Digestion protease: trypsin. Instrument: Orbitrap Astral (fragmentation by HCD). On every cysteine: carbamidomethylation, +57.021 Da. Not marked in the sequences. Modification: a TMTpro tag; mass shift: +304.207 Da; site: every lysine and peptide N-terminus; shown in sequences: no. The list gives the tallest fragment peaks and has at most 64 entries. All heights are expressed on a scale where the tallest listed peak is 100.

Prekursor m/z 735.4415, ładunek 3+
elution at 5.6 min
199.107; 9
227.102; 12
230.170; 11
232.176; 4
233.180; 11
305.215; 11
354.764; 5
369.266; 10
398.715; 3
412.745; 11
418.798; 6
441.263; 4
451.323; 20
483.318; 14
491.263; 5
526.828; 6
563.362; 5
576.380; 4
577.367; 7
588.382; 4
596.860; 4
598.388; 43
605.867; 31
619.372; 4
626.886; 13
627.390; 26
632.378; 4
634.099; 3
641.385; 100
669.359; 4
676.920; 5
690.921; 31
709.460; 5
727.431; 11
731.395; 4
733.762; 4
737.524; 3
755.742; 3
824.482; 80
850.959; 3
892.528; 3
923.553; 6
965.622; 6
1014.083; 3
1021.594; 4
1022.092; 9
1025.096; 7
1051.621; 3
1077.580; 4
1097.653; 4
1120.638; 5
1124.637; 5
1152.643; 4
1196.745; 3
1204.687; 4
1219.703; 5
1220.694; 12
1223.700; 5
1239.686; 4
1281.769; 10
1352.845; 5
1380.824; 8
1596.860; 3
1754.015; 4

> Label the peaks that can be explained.
m/z 451.32: y1+ +K
m/z 598.39: y2+ +F
m/z 727.43: y3+ +E
m/z 824.48: y4+ +P
m/z 412.75: y4++
m/z 923.55: y5+ +V
m/z 1051.62: y7+ +GA
m/z 1152.64: y8+ +T
m/z 1239.69: y9+ +S
m/z 737.52: b1+ +K
m/z 369.27: b1++
m/z 418.80: b2++ +V
m/z 965.62: b3+ +E
m/z 483.32: b3++
m/z 526.83: b4++ +S
m/z 577.37: b5++ +T
m/z 605.87: b6++ +G
m/z 1281.77: b7+ +A
m/z 641.39: b7++
m/z 1380.82: b8+ +V
m/z 690.92: b8++
m/z 1754.02: b11+ +PEF
m/z 596.86: b6-H2O++
m/z 632.38: b7-H2O++
m/z 1352.85: a8+
m/z 199.11: int. PE-CO
m/z 227.10: int. PE
m/z 305.22: intact tag

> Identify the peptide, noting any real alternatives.
  KVESTGAVPEFK | 0.99

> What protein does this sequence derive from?
Hydroxysteroid dehydrogenase-like protein 2 (HSDL2, Q6YN16), residues 284 to 295.

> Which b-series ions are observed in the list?
b1, b2, b3, b4, b5, b6, b7, b8 and b11.

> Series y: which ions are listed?
y1, y2, y3, y4, y5, y7, y8 and y9.

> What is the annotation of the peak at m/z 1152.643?
For m/z 1152.643, the assignment is y8+: the last 8 residues (TGAVPEFK), charge 1+.